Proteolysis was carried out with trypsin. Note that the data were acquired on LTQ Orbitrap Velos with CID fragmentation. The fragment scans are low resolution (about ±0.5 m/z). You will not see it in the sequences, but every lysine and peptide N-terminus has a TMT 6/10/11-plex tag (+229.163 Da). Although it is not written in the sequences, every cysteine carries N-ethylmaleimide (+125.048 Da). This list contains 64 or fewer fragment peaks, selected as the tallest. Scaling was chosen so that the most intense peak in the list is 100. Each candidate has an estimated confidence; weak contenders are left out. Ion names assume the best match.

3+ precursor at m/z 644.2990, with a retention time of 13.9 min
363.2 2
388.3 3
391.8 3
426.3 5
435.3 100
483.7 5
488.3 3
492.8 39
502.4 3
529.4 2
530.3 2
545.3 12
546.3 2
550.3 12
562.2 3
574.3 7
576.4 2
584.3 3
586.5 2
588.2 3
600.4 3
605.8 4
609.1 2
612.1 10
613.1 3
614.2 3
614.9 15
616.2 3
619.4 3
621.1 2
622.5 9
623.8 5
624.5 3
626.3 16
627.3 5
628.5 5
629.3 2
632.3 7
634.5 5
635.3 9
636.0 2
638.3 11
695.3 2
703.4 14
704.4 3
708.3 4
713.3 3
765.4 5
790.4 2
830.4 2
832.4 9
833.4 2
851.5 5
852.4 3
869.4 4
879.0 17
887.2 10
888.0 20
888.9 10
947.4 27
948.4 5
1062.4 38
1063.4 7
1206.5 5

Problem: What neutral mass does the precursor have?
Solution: 1929.875 Da, obtained as 3 × (m/z − 1.00728).

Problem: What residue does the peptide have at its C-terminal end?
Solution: That is arginine (R).

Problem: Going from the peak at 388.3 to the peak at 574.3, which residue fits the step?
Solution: The gap amounts to 186.0; the matching residue is tryptophan (W) at residue mass 186.1.

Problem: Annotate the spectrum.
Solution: y5 562.2, y6(2+) +Y 363.2, y7(2+) +G 391.8, y8 +S 869.4, y8(2+) 435.3, y9(2+) +D 492.8, y10(2+) +D 550.3, y11(2+) +E 614.9, b2 +SA 388.3, b3 +W 574.3, b4 +E 703.4, b5 +E 832.4, b6 +D 947.4, b7 +D 1062.4, b9 +SG 1206.5, b14(2+) 879.0, y5-17 545.3, y6-17 708.3, y7-17 765.4, p-18(3+) 638.3, b4 isotope 704.4, b5 isotope 833.4, b6 isotope 948.4, b7 isotope 1063.4

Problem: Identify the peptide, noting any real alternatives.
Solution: SAWEEDDSGYGSSRR, probability 0.99

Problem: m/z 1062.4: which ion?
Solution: The peak at m/z 1062.4 belongs to b7, i.e. the first 7 residues (SAWEEDD), charge 1+.

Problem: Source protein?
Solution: Pre-mRNA-splicing factor ATP-dependent RNA helicase PRP16 (Dhx38, Q80X98), residues 214 to 228; number of other genes with the same peptide: 1.

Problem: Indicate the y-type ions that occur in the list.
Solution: y5, y6, y7, y8, y9, y10 and y11.

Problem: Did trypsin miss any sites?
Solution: 1 left uncut: after R14.